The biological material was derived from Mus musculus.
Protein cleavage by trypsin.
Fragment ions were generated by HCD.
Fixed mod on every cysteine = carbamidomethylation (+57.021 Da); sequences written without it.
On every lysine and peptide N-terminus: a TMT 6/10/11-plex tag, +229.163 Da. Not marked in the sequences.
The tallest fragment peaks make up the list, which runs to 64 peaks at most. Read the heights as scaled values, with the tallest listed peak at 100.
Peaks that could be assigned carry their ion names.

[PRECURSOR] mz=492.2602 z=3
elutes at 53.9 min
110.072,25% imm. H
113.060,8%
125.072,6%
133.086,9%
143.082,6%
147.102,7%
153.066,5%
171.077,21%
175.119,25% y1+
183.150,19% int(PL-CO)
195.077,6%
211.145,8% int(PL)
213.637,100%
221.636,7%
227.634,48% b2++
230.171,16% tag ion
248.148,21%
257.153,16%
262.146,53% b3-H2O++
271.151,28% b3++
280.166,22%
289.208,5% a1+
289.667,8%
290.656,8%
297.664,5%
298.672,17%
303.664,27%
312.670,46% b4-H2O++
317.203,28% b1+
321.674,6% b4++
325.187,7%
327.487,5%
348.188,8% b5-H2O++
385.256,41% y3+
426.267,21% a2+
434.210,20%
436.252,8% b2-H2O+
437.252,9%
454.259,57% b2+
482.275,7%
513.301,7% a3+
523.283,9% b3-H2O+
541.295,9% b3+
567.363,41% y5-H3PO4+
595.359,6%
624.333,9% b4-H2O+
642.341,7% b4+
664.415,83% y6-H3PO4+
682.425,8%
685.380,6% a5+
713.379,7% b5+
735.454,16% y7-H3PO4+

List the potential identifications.
SHSTAPLS[+79.9663]PLR 99%

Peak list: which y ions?
y1 and y3.

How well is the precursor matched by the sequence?
Compared with the calculated m/z (492.2587), the error amounts to +3.0 ppm.

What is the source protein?
Rap guanine nucleotide exchange factor 3 (Rapgef3, Q8VCC8), residues 852 to 862.